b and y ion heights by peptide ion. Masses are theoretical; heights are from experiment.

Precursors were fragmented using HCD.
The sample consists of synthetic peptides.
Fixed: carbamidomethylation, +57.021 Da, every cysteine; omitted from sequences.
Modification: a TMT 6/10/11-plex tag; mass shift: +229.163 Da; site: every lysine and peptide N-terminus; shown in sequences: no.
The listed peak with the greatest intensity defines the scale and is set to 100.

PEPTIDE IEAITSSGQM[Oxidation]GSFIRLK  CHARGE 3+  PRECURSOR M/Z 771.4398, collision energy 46
472.297[100] = b2,
543.334[100] = b3,
376.276[66] = y1,
343.254[47] = b1,
656.418[47] = b4,
489.360[42] = y2,
757.466[21] = b5,
453.310[11] = y5(2+),
525.337[11] = y7(2+),
844.498[11] = b6,
931.530[5] = b7,
988.551[5] = b8,
1049.667[5] = y7,
496.826[3] = y6(2+),
645.461[3] = y3,
905.613[3] = y5

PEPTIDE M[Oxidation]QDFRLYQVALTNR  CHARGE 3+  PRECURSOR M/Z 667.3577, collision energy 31
690.891[100] = y11(2+),
620.291[23] = b3,
175.119[5] = y1,
574.331[4] = y5,
673.399[4] = y6,
749.390[4] = b10(2+),
801.458[4] = y7,
923.461[4] = b5,
964.521[4] = y8,
1077.605[4] = y9,
812.434[2] = y13(2+)

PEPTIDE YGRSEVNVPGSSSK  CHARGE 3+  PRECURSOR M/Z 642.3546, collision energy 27
396.227[100] = y6(2+),
567.809[83] = b8(2+),
791.446[60] = y6,
518.275[45] = b7(2+),
637.372[32] = y4,
694.393[18] = y5,
616.838[14] = y10(2+),
550.340[12] = y3,
411.719[11] = b5(2+),
616.335[11] = b9(2+),
1134.610[10] = b8,
376.276[9] = y1,
463.308[9] = y2,
1035.542[5] = b7,
445.761[4] = y7(2+),
644.846[4] = b10(2+),
688.362[4] = b11(2+),
303.682[3] = b3(2+),
347.198[3] = b4(2+),
393.234[3] = b1,
461.253[3] = b6(2+),
731.878[2] = b12(2+),
766.915[2] = y13(2+),
890.514[2] = y7,
775.394[1] = b13(2+)

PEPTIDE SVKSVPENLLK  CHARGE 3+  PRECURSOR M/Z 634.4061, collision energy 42
430.784[100] = b4(2+),
376.276[97] = y1,
942.582[81] = y6,
480.318[65] = b5(2+),
489.360[60] = y2,
650.387[50] = b8(2+),
716.487[36] = y4,
593.366[29] = b7(2+),
387.268[26] = b3(2+),
773.529[24] = b3,
416.271[22] = b2,
860.561[22] = b4,
317.202[21] = b1,
959.629[19] = b5,
602.444[18] = y3,
845.529[17] = y5,
706.929[9] = b9(2+),
1128.683[6] = y8

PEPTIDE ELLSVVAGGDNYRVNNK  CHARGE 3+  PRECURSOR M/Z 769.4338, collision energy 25
568.822[100] = y7(2+),
861.460[40] = y14(2+),
1170.657[34] = b10,
974.544[26] = y16(2+),
918.002[24] = y15(2+),
359.213[21] = b1,
585.381[17] = b3,
472.297[14] = b2,
683.357[14] = y10(2+),
718.876[14] = y11(2+),
817.944[12] = y13(2+),
870.550[12] = b6,
376.276[11] = y1,
771.481[11] = b5,
672.413[9] = b4,
703.430[9] = y4,
941.587[9] = b7,
604.362[7] = y3,
966.013[5] = b16(2+),
490.319[4] = y2,
511.801[3] = y6(2+),
654.847[3] = y9(2+),
802.436[3] = b13(2+)

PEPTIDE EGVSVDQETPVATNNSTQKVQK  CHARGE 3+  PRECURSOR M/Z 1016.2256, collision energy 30
816.430[100] = b6,
937.049[96] = y13(2+),
1174.579[81] = b9,
1116.123[73] = y16(2+),
1073.531[47] = b8,
987.573[45] = y14(2+),
515.303[44] = b3,
838.988[39] = y11(2+),
376.276[38] = y1,
504.334[36] = y2,
701.403[31] = b5,
1173.637[31] = y17(2+),
803.470[29] = y10(2+),
359.213[27] = b1,
1266.687[27] = y19(2+),
602.335[25] = b4,
1222.637[24] = b19(2+),
603.403[22] = y3,
944.489[21] = b7,
1272.171[19] = b20(2+),
1370.700[19] = b11,
638.903[16] = y7(2+),
960.661[16] = y4,
1336.201[16] = b21(2+),
752.946[15] = y9(2+),
695.925[14] = y8(2+),
1052.094[14] = y15(2+),
1344.732[14] = y21(2+),
416.234[13] = b2,
1189.767[13] = y6,
1276.799[13] = y7,
595.387[11] = y6(2+),
1605.932[11] = y10,
544.863[10] = y5(2+),
1088.719[10] = y5,
1441.737[10] = b12,
1504.885[10] = y9,
1676.970[10] = y11,
1390.842[9] = y8,
480.834[7] = y4(2+),
1873.091[7] = y13,
1316.221[3] = y20(2+),
1656.828[3] = b14

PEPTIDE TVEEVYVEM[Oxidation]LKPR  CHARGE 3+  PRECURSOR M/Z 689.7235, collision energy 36
787.440[100] = b5,
688.371[68] = b4,
950.503[59] = b6,
690.400[30] = y9(2+),
272.172[25] = y2,
559.329[25] = b3,
331.218[18] = b1,
1178.614[15] = b8,
754.921[14] = y10(2+),
1049.572[12] = b7,
445.278[10] = y5(2+),
819.442[10] = y11(2+),
175.119[9] = y1,
742.514[9] = y4,
371.760[8] = y4(2+),
430.286[8] = b2,
629.430[7] = y3,
898.499[7] = b11(2+),
1018.592[7] = y6,
868.976[6] = y12(2+),
315.218[5] = y3(2+),
640.865[3] = y8(2+),
889.549[3] = y5,
947.026[3] = b12(2+),
1117.660[3] = y7,
1280.723[2] = y8

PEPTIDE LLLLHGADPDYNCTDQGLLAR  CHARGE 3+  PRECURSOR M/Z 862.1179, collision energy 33
531.829[100] = b8(2+),
682.506[39] = b4,
438.797[32] = b6(2+),
569.422[24] = b3,
410.286[22] = b5(2+),
637.869[20] = b10(2+),
657.404[16] = y6,
474.316[13] = b7(2+),
1522.695[13] = y13,
1062.651[10] = b8,
456.338[8] = b2,
761.851[8] = y13(2+),
1147.552[8] = y10,
175.119[7] = y1,
529.346[7] = y5,
856.437[7] = b13(2+),
873.479[7] = y8,
1033.510[7] = y9,
246.156[6] = y2,
772.431[6] = y7,
819.565[6] = b5,
1310.616[6] = y11,
359.240[5] = y3,
776.422[5] = b12(2+),
343.254[4] = b1,
719.401[4] = b11(2+),
580.355[2] = b9(2+),
876.587[2] = b6,
947.624[2] = b7,
951.924[2] = y17(2+),
964.475[2] = b15(2+),
1425.643[2] = y12,
472.324[1] = y4,
1637.722[1] = y14

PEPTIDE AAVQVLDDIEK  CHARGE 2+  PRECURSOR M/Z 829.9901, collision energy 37
372.244[100] = b2,
599.371[79] = b4,
471.313[70] = b3,
376.276[65] = y1,
301.207[61] = b1,
618.402[50] = y3,
698.440[37] = b5,
733.429[33] = y4,
505.318[32] = y2,
1041.578[25] = b8,
961.540[23] = y6,
848.456[18] = y5,
926.551[17] = b7,
1060.609[13] = y7,
811.524[12] = b6,
1188.667[9] = y8,
1287.736[6] = y9,
1358.773[6] = y10,
1154.662[5] = b9,
1283.704[5] = b10

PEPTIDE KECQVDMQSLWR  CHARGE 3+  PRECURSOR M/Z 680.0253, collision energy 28
609.831[100] = b6(2+),
820.413[57] = y6,
175.119[50] = y1,
502.784[43] = b4(2+),
782.897[36] = b9(2+),
675.352[29] = b7(2+),
739.381[29] = b8(2+),
935.440[29] = y7,
552.318[21] = b5(2+),
358.739[14] = b2(2+),
438.754[14] = b3(2+),
839.439[14] = b10(2+),
932.479[14] = b11(2+),
1034.509[14] = y8,
1322.598[14] = y10,
294.218[7] = b1(2+),
561.314[7] = y4,
689.373[7] = y5,
1162.567[7] = y9

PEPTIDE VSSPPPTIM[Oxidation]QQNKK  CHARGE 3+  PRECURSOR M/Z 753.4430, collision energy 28
503.303[100] = b3,
878.513[83] = y11(2+),
329.239[75] = b1,
965.545[42] = y13(2+),
416.271[33] = b2,
376.276[25] = y1,
488.321[17] = y4(2+),
552.351[17] = y5(2+),
625.868[17] = y6(2+),
829.987[17] = y10(2+),
922.029[17] = y12(2+),
895.509[8] = b7

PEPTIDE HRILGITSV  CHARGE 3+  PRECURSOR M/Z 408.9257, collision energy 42
403.764[100] = b5(2+),
118.086[61] = y1,
262.169[47] = b2(2+),
205.118[33] = y2,
806.520[24] = b5,
375.253[19] = b4(2+),
367.229[13] = b1,
460.306[11] = b6(2+),
523.330[11] = b2,
318.711[10] = b3(2+),
510.829[4] = b7(2+),
919.604[4] = b6,
636.414[3] = b3,
749.498[3] = b4,
184.118[2] = b1(2+),
589.356[2] = y6

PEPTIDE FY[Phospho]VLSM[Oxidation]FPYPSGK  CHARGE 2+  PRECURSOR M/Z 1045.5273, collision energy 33
617.382[100] = y4,
877.498[82] = y6,
832.421[33] = b4,
1024.567[28] = y7,
719.337[26] = b3,
433.297[18] = y2,
1213.557[18] = b7,
377.239[17] = b1,
620.268[17] = b2,
376.276[13] = y1,
919.453[10] = b5,
780.445[9] = y5,
1066.488[9] = b6,
1258.634[8] = y9,
1473.673[7] = b9,
520.329[5] = y3,
1171.602[4] = y8,
1371.718[4] = y10,
1714.779[1] = b12

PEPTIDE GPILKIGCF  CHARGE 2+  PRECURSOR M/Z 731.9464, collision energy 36
484.339[100] = b5(2+),
610.413[70] = b4,
287.192[67] = b1,
497.328[59] = b3,
853.480[55] = y5,
540.881[44] = b6(2+),
966.564[40] = y6,
1176.701[34] = y8,
649.407[33] = b8(2+),
569.392[27] = b7(2+),
1079.648[8] = y7,
326.117[7] = y2,
384.244[6] = b2,
588.854[4] = y8(2+),
166.086[3] = y1,
383.138[2] = y3